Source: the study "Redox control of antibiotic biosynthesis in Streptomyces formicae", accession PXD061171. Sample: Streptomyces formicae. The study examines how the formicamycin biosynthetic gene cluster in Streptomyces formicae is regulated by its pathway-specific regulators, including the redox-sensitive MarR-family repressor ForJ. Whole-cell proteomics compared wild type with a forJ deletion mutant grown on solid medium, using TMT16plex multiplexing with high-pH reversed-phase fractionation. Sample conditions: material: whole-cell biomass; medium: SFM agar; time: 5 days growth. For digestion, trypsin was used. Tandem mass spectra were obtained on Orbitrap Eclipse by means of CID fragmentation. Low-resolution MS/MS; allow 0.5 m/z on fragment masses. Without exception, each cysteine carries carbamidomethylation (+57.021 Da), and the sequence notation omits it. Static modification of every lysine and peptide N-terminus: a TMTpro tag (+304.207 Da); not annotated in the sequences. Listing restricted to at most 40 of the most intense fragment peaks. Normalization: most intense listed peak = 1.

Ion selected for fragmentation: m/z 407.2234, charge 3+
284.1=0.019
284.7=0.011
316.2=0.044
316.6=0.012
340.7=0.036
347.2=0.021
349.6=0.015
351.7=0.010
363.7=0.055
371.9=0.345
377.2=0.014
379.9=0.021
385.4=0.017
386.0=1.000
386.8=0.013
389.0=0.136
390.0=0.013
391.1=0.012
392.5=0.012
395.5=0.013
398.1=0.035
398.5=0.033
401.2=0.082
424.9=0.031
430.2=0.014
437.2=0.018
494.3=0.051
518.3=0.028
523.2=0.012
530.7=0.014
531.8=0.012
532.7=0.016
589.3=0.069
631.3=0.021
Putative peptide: AAAAHM[Oxidation]TAR
Estimated probability: 0.90
Mods: oxidation on M6
Elemental formula: C44[13C]7H87N15[15N]2O15S
Matched intensity: 16%
Backbone bonds with an ion: 4 of 8
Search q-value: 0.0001
Source protein: 2,3-dihydro-2,3-dihydroxybenzoate dehydrogenase (KY5_3428, A0A291QA94)
Residues: 129-137
Taxon: Streptomyces formicae
Measured neutral mass: 1218.648 Da
Labelled peaks:
p-H2O^3+: 401.2
b4: 589.3
b5^2+: 363.7
y4: 494.3
y5^2+: 316.2
b3: 518.3
y3: 347.2
y5: 631.3